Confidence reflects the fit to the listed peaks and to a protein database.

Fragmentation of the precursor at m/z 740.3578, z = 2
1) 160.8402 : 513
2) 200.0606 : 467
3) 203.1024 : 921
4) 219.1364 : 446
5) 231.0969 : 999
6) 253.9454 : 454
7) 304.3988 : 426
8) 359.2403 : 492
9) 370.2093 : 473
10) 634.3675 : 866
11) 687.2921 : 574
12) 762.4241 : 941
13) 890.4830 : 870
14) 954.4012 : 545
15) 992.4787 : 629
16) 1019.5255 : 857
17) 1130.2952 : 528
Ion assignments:
- b2, 231.0969
- y6, 762.4241
- a2, 203.1024
- y7, 890.4830
- y5, 634.3675
- y8, 1019.5255
- y3, 359.2403
Best candidate: TETEEQQFQAIR (near certain)
Modifications: none; Molecular formula: C62H98N18O24; Calculated monoisotopic mass: 1478.7001 Da; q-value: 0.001; Residues whose order the peaks leave open: T1-E2, T3-E4, F8-Q9, A10-R12

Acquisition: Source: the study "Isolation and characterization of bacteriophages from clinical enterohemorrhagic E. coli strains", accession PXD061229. Protease used: trypsin. The measurements used Orbitrap Fusion Lumos as the mass spectrometer and HCD for fragmentation.